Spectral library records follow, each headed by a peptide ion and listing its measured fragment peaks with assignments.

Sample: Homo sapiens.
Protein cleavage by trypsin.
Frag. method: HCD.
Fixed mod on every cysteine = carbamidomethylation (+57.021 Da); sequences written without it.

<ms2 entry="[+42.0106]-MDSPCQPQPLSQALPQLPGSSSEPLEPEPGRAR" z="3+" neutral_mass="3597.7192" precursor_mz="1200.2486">
<peakList>
<p mz="174.06" intensity="4" ann="b1"/>
<p mz="175.12" intensity="3" ann="y1"/>
<p mz="226.12" intensity="6" ann="int QP"/>
<p mz="230.10" intensity="4" ann="int PC-CO"/>
<p mz="258.09" intensity="17" ann="int PC"/>
<p mz="275.12" intensity="16"/>
<p mz="289.09" intensity="9" ann="b2"/>
<p mz="295.14" intensity="10"/>
<p mz="358.11" intensity="8" ann="b3-H2O"/>
<p mz="376.12" intensity="5" ann="b3"/>
<p mz="386.15" intensity="62" ann="int PCQ"/>
<p mz="388.15" intensity="2"/>
<p mz="391.72" intensity="20" ann="y7++"/>
<p mz="436.26" intensity="4" ann="int PQPL"/>
<p mz="455.16" intensity="5" ann="b4-H2O"/>
<p mz="456.24" intensity="4" ann="y8++"/>
<p mz="473.18" intensity="7" ann="b4"/>
<p mz="497.27" intensity="2" ann="int PLSQA"/>
<p mz="556.34" intensity="9" ann="y5"/>
<p mz="561.31" intensity="21" ann="y10++"/>
<p mz="588.21" intensity="4"/>
<p mz="610.35" intensity="6" ann="int PLSQAL"/>
<p mz="611.26" intensity="10" ann="int PCQPQ"/>
<p mz="615.19" intensity="2" ann="b5-H2O"/>
<p mz="650.23" intensity="2"/>
<p mz="712.86" intensity="2" ann="y13++"/>
<p mz="722.38" intensity="2"/>
<p mz="756.36" intensity="2" ann="y14++"/>
<p mz="761.26" intensity="4" ann="b6"/>
<p mz="782.43" intensity="14" ann="y7"/>
<p mz="833.41" intensity="69" ann="y16++"/>
<p mz="835.47" intensity="12"/>
<p mz="889.95" intensity="9" ann="y17++"/>
<p mz="890.46" intensity="10" ann="y17++ isotope"/>
<p mz="890.95" intensity="4"/>
<p mz="947.16" intensity="6"/>
<p mz="983.84" intensity="5"/>
<p mz="994.01" intensity="2" ann="y19-NH3++"/>
<p mz="1002.51" intensity="100" ann="y19++"/>
<p mz="1059.05" intensity="7" ann="y20++"/>
<p mz="1059.56" intensity="12" ann="y20++ isotope"/>
<p mz="1069.86" intensity="6"/>
<p mz="1070.54" intensity="2"/>
<p mz="1075.21" intensity="13" ann="y30+++"/>
<p mz="1094.57" intensity="7" ann="y21++"/>
<p mz="1095.06" intensity="6"/>
<p mz="1104.54" intensity="6"/>
<p mz="1121.60" intensity="2" ann="y10"/>
<p mz="1158.58" intensity="3" ann="y22++"/>
<p mz="1195.19" intensity="2"/>
<p mz="1202.10" intensity="6" ann="y23++"/>
<p mz="1202.62" intensity="12"/>
<p mz="1220.60" intensity="4"/>
<p mz="1307.20" intensity="23" ann="y25++"/>
<p mz="1411.71" intensity="5"/>
<p mz="1419.72" intensity="50" ann="y27++"/>
<p mz="1420.22" intensity="99" ann="y27++ isotope"/>
<p mz="1475.25" intensity="2" ann="y28-NH3++"/>
<p mz="1482.61" intensity="3" ann="b13"/>
<p mz="1483.67" intensity="4"/>
<p mz="1484.25" intensity="4"/>
<p mz="1484.73" intensity="4"/>
<p mz="1612.32" intensity="4" ann="y30++"/>
<p mz="1612.80" intensity="7"/>
</peakList>
</ms2>
Confidence in the match: secure